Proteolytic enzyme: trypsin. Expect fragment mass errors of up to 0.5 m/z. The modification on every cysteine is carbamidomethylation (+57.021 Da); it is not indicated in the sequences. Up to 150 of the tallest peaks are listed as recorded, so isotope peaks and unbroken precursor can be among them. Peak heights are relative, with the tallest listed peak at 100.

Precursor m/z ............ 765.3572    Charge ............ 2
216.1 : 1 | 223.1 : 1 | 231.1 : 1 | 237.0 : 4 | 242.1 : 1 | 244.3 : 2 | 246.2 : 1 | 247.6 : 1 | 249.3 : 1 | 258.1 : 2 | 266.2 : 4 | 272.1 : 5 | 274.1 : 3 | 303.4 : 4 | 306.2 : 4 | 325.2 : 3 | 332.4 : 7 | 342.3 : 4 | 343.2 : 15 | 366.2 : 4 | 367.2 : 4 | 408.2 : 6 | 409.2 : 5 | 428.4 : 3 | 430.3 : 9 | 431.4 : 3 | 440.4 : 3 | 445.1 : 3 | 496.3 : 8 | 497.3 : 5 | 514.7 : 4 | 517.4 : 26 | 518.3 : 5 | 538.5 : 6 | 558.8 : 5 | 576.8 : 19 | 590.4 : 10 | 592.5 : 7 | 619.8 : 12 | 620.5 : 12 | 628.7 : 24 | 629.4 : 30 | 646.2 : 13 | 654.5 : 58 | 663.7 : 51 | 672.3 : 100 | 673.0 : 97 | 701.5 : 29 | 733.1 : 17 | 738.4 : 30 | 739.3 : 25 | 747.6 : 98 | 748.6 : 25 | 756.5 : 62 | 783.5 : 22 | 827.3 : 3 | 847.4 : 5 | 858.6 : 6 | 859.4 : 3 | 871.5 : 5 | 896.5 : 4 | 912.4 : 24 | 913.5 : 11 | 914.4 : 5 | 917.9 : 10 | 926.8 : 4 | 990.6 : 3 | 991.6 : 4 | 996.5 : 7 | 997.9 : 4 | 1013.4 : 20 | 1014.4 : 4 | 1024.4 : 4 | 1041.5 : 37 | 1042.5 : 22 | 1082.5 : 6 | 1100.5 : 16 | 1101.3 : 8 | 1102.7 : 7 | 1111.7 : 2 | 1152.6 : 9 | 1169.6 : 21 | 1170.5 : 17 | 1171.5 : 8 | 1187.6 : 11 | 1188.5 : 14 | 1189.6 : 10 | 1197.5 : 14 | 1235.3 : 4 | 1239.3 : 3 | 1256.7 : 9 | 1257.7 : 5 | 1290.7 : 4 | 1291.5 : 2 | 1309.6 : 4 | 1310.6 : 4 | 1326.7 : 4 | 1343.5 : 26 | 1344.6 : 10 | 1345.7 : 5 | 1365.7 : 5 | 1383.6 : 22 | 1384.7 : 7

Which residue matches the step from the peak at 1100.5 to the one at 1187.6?
The gap is 87.1, which matches serine (S), residue mass 87.0.

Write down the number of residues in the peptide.
Residues: 14.

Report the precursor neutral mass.
1528.700 Da; that is (m/z − 1.00728) times 2.

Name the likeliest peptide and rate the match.
SVSSQEEEHSSPVK
Probability correct: 99%

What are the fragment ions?
430.3 -> y4 | 517.4 -> y5 | 654.5 -> y6 | 783.5 -> y7 | 912.4 -> y8 | 1041.5 -> y9 | 1169.6 -> y10 | 1256.7 -> y11 | 628.7 -> y11++ | 1343.5 -> y12 | 672.3 -> y12++ | 274.1 -> b3 | 1013.4 -> b9 | 1100.5 -> b10 | 1187.6 -> b11 | 1383.6 -> b13 | 325.2 -> y3-H2O | 1024.4 -> y9-NH3 | 619.8 -> y11-H2O++ | 1082.5 -> b10-H2O | 1365.7 -> b13-H2O | 343.2 -> y3 or b4-H2O | 756.5 -> precursor-H2O++ | 431.4 -> y4 13C | 518.3 -> y5 13C | 913.5 -> y8 13C | 1014.4 -> b9 13C | 1042.5 -> y9 13C | 1101.3 -> b10 13C | 1257.7 -> y11 13C | 1344.6 -> y12 13C | 1384.7 -> b13 13C

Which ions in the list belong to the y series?
y4, y5, y6, y7, y8, y9, y10, y11 and y12.